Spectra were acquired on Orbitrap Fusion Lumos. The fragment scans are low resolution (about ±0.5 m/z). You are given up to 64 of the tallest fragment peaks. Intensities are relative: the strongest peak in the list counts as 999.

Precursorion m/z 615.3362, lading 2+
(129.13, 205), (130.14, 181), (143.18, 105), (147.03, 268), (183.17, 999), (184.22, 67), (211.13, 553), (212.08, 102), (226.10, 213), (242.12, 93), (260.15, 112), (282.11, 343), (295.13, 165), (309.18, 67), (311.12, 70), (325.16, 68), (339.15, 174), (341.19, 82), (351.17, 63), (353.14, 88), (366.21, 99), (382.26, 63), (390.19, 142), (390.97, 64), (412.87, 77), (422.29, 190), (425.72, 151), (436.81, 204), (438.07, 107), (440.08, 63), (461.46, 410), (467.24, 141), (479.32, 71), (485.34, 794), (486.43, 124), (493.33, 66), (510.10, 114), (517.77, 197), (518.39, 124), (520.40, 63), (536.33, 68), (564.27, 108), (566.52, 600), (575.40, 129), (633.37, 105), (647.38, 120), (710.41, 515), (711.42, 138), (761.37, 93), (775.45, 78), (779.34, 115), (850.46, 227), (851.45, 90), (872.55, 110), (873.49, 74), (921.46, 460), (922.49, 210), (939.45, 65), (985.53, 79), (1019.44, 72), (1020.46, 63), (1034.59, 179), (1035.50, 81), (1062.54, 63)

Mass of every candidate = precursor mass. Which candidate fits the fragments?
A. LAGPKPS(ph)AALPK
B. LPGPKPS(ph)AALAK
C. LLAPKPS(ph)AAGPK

Pick A, LAGPKPS(ph)AALPK. The counts of b and y ions that match are 10 for A, 5 for B and 3 for C.

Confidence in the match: highly likely
Marked peaks:
  566.52 p-98^2
  147.03 y1
  226.10 y2-18
  129.13 y1-18
  339.15 b4
  467.24 b5
  564.27 b6
  633.37 b7-98
  366.21 b7^2
  242.12 b3
  985.53 b11-98
  775.45 b9-98
  311.12 a4
  536.33 a6
  493.33 b11-98^2
  382.26 y7^2